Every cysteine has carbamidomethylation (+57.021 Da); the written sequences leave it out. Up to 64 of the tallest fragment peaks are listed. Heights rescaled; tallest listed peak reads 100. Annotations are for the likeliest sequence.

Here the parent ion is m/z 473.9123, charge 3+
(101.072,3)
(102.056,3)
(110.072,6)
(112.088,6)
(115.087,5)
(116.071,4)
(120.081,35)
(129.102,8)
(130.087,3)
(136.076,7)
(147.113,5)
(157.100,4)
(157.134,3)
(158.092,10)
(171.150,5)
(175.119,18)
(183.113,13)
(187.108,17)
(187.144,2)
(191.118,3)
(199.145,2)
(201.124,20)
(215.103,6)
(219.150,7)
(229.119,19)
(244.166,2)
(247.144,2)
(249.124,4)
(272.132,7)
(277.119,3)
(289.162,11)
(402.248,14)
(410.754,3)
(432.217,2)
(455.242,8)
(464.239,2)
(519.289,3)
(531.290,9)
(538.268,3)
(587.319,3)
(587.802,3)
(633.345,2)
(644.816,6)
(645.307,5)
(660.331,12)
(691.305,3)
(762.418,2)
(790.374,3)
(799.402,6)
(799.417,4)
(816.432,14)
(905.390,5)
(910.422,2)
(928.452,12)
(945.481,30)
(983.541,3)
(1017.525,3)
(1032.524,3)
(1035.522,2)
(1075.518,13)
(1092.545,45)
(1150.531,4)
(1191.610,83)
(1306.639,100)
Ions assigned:
m/z 102.056: immonium E
m/z 112.088: immonium R-NH3
m/z 120.081: immonium F
m/z 158.092: y(1)-NH3+
m/z 175.119: y(1)+
m/z 187.108: int DV-CO
m/z 201.124: a(2)+
m/z 215.103: int DV
m/z 219.150: int VF-CO
m/z 229.119: b(2)+
m/z 247.144: int VF
m/z 249.124: int FE-CO
m/z 272.132: y(3)-NH3+
m/z 277.119: int FE
m/z 289.162: y(3)+
m/z 402.248: y(4)+
m/z 464.239: y(8)-H2O++
m/z 531.290: y(5)+
m/z 538.268: y(9)-NH3++
m/z 587.802: y(10)-NH3++
m/z 644.816: y(11)-H2O++
m/z 645.307: y(11)-NH3++
m/z 660.331: y(6)+
m/z 799.402: y(7)-NH3+
m/z 816.432: y(7)+
m/z 928.452: y(8)-NH3+
m/z 945.481: y(8)+
m/z 1075.518: y(9)-NH3+
m/z 1092.545: y(9)+
m/z 1191.610: y(10)+
m/z 1306.639: y(11)+
Possible identities:
1. IDVFEREEIGGR [0.99]
Chemical formula: C61H98N18O21 | Theoretical neutral mass: 1418.7154 Da | Matched intensity: 80% | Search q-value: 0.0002 | Protein's organism: Rattus norvegicus | Neutral mass: 1418.715 Da

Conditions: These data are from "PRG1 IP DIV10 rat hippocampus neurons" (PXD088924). Organism of origin: Rattus norvegicus. Experimental condition: material: primary hippocampal neurons, immunoprecipitate; time: 10 days in vitro. The enzyme used for digestion was trypsin. Data acquired on Q Exactive HF-X. The software merged each recognised isotope cluster into one peak at charge 1.